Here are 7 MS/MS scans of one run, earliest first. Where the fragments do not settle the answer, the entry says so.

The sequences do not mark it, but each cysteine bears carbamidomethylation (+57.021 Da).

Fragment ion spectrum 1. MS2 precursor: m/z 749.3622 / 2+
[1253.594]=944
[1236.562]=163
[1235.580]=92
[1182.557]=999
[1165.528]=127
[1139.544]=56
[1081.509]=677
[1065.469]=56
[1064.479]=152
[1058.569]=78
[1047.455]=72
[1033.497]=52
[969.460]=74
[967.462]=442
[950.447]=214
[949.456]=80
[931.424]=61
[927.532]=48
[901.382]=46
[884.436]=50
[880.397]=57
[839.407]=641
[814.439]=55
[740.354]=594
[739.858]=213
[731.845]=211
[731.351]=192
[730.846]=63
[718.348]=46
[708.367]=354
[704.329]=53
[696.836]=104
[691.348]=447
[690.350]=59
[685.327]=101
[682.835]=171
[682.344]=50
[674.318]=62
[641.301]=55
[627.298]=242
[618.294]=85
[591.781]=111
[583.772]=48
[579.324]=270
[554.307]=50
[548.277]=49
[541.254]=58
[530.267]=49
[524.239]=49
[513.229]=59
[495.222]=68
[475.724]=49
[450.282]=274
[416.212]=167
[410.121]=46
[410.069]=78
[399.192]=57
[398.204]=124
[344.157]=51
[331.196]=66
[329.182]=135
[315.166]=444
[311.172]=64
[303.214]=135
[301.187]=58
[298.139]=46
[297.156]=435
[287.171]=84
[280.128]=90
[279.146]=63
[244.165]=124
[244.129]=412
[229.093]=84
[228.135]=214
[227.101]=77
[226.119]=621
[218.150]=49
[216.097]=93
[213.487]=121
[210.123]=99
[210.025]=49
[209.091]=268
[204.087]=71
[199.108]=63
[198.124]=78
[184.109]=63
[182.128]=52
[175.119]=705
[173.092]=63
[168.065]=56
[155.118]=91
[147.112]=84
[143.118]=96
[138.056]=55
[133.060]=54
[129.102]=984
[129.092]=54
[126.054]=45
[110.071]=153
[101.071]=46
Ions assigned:
| m/z | ion |
|---|---|
| 175.12 | y(1) |
| 303.21 | y(2) |
| 450.28 | y(3) |
| 579.32 | y(4) |
| 708.37 | y(5) |
| 839.41 | y(6) |
| 967.46 | y(7) |
| 1081.51 | y(8) |
| 541.25 | y(8)(2+) |
| 1182.56 | y(9) |
| 591.78 | y(9)(2+) |
| 1253.59 | y(10) |
| 627.30 | y(10)(2+) |
| 691.35 | y(11)(2+) |
| 244.13 | b(2) |
| 315.17 | b(3) |
| 416.21 | b(4) |
| 690.35 | y(5)-H2O |
| 949.46 | y(7)-H2O |
| 950.45 | y(7)-NH3 |
| 475.72 | y(7)-NH3(2+) |
| 1064.48 | y(8)-NH3 |
| 1165.53 | y(9)-NH3 |
| 1235.58 | y(10)-H2O |
| 1236.56 | y(10)-NH3 |
| 618.29 | y(10)-H2O(2+) |
| 682.34 | y(11)-H2O(2+) |
| 682.84 | y(11)-NH3(2+) |
| 226.12 | b(2)-H2O |
| 227.10 | b(2)-NH3 |
| 297.16 | b(3)-H2O |
| 298.14 | b(3)-NH3 |
| 398.20 | b(4)-H2O |
| 513.23 | b(5)-NH3 |
| 287.17 | a(3) |
| 739.86 | p-H2O(2+) |
| 740.35 | p-NH3(2+) |
| 173.09 | internal-AT |
| 216.10 | internal-TN |
| 301.19 | internal-KAT |
| 344.16 | internal-TNQ |
| 101.07 | immonium Q |
Shortlist:
  DKATNQMEEFKR selected as M+1 | confident
Formula: C62H101N19O22S
Protein: Catalase (DPMN_042143, A0A9D4HWP6)

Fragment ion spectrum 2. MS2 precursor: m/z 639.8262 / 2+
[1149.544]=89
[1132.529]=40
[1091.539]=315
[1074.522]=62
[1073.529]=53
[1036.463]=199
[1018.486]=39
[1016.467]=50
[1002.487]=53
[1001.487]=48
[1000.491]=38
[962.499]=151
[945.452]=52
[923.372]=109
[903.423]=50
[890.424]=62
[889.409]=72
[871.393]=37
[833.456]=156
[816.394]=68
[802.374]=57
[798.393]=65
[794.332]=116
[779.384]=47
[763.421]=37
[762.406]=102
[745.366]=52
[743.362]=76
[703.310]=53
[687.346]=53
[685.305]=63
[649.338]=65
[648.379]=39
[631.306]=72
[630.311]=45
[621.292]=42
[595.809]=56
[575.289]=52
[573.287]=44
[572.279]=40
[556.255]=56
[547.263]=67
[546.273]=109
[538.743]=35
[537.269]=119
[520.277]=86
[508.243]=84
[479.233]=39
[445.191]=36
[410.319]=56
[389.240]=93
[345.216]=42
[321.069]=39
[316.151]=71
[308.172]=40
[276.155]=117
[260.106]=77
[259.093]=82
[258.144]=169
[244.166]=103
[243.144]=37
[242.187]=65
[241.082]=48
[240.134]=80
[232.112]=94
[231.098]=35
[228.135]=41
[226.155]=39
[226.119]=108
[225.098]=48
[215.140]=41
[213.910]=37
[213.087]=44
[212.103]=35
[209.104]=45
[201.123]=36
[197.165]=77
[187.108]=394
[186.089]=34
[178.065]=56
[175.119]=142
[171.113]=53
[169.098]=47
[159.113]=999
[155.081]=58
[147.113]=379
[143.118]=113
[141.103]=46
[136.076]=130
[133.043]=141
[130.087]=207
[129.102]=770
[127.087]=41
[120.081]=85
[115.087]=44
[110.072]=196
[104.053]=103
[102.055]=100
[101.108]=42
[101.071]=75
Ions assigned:
| m/z | ion |
|---|---|
| 147.11 | y(1) |
| 479.23 | y(4) |
| 794.33 | y(7) |
| 923.37 | y(8) |
| 1036.46 | y(9) |
| 1149.54 | y(10) |
| 242.19 | b(2) |
| 1000.49 | b(9) |
| 129.10 | y(1)-H2O |
| 130.09 | y(1)-NH3 |
| 1132.53 | y(10)-NH3 |
| 101.11 | a(1) |
| 630.31 | p-H2O(2+) |
| 102.06 | immonium E |
| 104.05 | immonium M |
| 1001.49 | b(9)+i |
| 1002.49 | b(9)+2i |
Shortlist:
  KLLEGEENSMK selected as M+1 | confident
Formula: C53H92N14O20S
Protein: Uncharacterized protein (DPMN_148574, A0A9D4FC52)

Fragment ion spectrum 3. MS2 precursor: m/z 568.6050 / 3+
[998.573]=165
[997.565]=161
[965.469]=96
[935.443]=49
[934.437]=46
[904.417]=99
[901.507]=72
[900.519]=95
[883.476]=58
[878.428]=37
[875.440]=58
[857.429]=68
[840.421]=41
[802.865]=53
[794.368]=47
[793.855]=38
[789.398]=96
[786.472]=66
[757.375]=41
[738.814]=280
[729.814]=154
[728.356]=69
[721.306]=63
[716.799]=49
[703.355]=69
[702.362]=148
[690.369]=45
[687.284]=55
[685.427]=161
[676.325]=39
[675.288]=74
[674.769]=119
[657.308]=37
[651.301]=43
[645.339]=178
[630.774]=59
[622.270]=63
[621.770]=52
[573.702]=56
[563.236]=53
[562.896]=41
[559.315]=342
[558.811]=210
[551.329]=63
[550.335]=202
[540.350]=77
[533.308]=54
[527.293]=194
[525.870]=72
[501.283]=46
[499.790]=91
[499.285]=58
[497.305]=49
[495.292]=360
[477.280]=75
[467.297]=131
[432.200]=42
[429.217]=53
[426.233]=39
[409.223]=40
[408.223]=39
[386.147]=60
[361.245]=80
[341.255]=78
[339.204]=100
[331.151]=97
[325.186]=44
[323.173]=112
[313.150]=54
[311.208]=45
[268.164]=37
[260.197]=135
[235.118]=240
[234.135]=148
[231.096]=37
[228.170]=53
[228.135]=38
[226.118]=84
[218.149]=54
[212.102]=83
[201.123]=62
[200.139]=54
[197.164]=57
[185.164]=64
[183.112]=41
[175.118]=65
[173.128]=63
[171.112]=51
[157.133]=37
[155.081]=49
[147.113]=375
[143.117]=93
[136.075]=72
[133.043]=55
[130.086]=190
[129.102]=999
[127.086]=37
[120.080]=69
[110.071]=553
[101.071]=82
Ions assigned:
| m/z | ion |
|---|---|
| 147.11 | y(1) |
| 260.20 | y(2) |
| 645.34 | y(5) |
| 323.17 | y(5)(2+) |
| 702.36 | y(6) |
| 789.40 | y(7) |
| 904.42 | y(8) |
| 228.17 | b(2) |
| 341.26 | b(3) |
| 501.28 | b(4) |
| 129.10 | y(1)-H2O |
| 130.09 | y(1)-NH3 |
| 101.07 | immonium Q |
| 133.04 | immonium C(cam) |
Shortlist:
  KVLCNGQDSGPCQLK | probable
Formula: C69H118N22O24S2
Protein: MD-2-related lipid-recognition domain-containing protein (DPMN_088796, A0A9D4QY75)

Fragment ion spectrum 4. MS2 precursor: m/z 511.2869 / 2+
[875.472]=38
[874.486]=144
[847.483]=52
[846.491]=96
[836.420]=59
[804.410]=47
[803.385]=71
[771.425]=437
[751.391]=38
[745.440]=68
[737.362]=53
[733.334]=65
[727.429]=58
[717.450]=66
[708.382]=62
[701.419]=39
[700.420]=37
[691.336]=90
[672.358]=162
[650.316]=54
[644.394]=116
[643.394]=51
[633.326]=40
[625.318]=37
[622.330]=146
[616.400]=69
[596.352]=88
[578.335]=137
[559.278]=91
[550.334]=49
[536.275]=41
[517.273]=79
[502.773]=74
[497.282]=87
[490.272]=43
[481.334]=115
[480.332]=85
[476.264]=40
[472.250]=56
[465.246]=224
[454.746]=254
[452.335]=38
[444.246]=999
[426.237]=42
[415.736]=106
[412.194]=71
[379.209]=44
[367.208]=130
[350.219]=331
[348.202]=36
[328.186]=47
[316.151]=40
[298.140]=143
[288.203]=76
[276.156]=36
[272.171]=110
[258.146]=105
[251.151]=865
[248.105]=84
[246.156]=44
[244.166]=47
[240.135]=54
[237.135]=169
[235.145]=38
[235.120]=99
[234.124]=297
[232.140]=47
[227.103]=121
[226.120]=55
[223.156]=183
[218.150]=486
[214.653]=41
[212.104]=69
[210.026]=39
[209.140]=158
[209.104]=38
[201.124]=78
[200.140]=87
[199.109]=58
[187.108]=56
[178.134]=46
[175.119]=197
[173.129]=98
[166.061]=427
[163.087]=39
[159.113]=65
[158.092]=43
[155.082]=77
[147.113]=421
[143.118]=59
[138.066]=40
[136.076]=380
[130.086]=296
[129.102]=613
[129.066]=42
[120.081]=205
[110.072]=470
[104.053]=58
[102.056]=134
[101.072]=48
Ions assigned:
| m/z | ion |
|---|---|
| 147.11 | y(1) |
| 218.15 | y(2) |
| 444.25 | y(4) |
| 559.28 | y(5) |
| 672.36 | y(6) |
| 771.43 | y(7) |
| 454.75 | y(8)(2+) |
| 251.15 | b(2) |
| 350.22 | b(3) |
| 578.34 | b(5) |
| 875.47 | b(8) |
| 129.10 | y(1)-H2O |
| 130.09 | y(1)-NH3 |
| 200.14 | y(2)-H2O |
| 201.12 | y(2)-NH3 |
| 426.24 | y(4)-H2O |
| 223.16 | a(2) |
| 550.33 | a(5) |
| 502.77 | p-NH3(2+) |
| 199.11 | internal-PQ[Deamidated]-CO |
| 209.14 | internal-HV-CO |
| 227.10 | internal-PQ[Deamidated] |
| 237.14 | internal-HV |
| 298.14 | internal-PQ[Deamidated]A |
| 328.19 | internal-VID |
| 465.25 | internal-HVID |
| 110.07 | immonium H |
Shortlist:
  IHVIDPQ[Deamidated]AK | confident
Formula: C46H76N12O14
Protein: CAP-Gly domain-containing protein (DPMN_037991, A0A9D4RPQ9)

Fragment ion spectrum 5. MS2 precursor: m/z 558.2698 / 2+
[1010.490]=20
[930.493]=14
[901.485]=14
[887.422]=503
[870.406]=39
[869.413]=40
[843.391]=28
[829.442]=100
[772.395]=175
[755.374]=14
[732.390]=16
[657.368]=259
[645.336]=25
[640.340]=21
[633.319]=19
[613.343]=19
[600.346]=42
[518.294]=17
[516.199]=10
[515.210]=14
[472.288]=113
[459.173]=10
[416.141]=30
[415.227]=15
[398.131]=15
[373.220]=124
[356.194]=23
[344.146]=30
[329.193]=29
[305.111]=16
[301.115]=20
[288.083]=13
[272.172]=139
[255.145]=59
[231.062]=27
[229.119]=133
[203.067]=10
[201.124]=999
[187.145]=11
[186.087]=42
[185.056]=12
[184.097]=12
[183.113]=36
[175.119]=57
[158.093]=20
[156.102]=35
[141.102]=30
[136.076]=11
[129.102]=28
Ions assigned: no assignments
Shortlist: no confident match

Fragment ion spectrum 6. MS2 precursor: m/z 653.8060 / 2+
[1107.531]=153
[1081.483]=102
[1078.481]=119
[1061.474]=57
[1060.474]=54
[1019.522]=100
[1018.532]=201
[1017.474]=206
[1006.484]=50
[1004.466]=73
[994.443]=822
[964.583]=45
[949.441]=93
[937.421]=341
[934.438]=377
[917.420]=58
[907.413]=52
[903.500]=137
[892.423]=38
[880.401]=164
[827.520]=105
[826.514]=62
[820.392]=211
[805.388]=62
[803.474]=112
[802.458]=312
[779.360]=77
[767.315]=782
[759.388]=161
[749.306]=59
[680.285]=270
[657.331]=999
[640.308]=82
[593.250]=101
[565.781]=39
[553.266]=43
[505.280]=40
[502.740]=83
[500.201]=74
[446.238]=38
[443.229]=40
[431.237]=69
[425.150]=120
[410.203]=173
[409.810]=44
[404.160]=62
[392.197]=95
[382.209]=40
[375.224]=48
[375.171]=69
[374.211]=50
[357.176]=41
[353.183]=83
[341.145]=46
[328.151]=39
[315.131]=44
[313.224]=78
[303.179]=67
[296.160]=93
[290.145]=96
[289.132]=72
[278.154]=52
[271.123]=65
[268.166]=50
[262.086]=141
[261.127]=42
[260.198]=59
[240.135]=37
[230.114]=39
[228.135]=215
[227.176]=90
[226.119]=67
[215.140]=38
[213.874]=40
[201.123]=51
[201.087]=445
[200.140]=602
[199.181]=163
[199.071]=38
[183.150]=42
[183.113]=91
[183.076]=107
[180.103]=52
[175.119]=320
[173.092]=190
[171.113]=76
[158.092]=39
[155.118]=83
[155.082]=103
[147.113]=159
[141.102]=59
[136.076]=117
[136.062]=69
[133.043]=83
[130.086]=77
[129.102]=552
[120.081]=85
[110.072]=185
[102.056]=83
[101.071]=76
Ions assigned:
| m/z | ion |
|---|---|
| 147.11 | y(1) |
| 278.15 | y(2) |
| 392.20 | y(3) |
| 505.28 | y(4) |
| 805.39 | y(7) |
| 892.42 | y(8) |
| 949.44 | y(9) |
| 1078.48 | y(10) |
| 228.14 | b(2) |
| 357.18 | b(3) |
| 129.10 | y(1)-H2O |
| 130.09 | y(1)-NH3 |
| 261.13 | y(2)-NH3 |
| 375.17 | y(3)-NH3 |
| 1060.47 | y(10)-H2O |
| 200.14 | a(2) |
| 101.07 | immonium Q |
| 102.06 | immonium E |
| 1061.47 | y(10)-H2O+i |
Shortlist:
  NIEGSGDQINMK selected as M+1 | probable
Formula: C52H88N16O21S
Protein: dynamin GTPase (DPMN_149681, A0A9D4J4X5)

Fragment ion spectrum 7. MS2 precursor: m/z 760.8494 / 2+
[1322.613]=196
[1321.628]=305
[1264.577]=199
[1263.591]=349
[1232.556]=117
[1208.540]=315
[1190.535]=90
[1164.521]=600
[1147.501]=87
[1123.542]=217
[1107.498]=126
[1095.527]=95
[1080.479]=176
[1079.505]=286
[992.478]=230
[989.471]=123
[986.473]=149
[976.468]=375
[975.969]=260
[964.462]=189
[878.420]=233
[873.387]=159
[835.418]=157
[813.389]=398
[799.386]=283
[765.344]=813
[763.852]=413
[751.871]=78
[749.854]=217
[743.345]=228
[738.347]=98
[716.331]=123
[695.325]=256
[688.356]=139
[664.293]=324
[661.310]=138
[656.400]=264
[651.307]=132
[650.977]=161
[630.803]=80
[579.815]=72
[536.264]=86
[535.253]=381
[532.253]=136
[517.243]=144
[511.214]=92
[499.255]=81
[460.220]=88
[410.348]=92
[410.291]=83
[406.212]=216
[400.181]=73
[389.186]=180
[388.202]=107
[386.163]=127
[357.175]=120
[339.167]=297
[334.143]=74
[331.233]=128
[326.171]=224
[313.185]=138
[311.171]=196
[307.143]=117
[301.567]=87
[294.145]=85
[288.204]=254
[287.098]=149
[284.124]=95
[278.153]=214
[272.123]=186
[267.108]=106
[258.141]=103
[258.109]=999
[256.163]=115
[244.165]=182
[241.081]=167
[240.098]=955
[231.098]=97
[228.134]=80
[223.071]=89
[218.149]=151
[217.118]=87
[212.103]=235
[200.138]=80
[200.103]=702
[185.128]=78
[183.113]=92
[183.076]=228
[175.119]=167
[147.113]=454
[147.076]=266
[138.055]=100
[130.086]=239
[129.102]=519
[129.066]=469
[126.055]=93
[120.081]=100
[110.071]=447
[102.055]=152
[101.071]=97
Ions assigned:
| m/z | ion |
|---|---|
| 147.11 | y(1) |
| 278.15 | y(2) |
| 406.21 | y(3) |
| 535.25 | y(4) |
| 664.29 | y(5) |
| 765.34 | y(6) |
| 878.42 | y(7) |
| 992.48 | y(8) |
| 1107.50 | y(9) |
| 1164.52 | y(10) |
| 1263.59 | y(11) |
| 258.11 | b(2) |
| 357.18 | b(3) |
| 129.10 | y(1)-H2O |
| 130.09 | y(1)-NH3 |
| 388.20 | y(3)-H2O |
| 389.19 | y(3)-NH3 |
| 517.24 | y(4)-H2O |
| 1147.50 | y(10)-NH3 |
| 240.10 | b(2)-H2O |
| 241.08 | b(2)-NH3 |
| 339.17 | b(3)-H2O |
| 511.21 | b(5)-H2O |
| 738.35 | b(7)-H2O |
| 102.06 | a(1) |
| 272.12 | internal-VGD |
| 287.10 | internal-GDN |
| 400.18 | internal-QVGD |
| 101.07 | immonium Q |
Shortlist:
  EQVGDNITEQ[Deamidated]QMK | confident
Formula: C61H101N17O26S

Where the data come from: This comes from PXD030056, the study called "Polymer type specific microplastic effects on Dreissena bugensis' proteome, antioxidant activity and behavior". The analysed material came from Dreissena rostriformis bugensis. Experimental condition: material: digestive gland. The digesting enzyme was trypsin. Spectrometer: Q Exactive HF-X.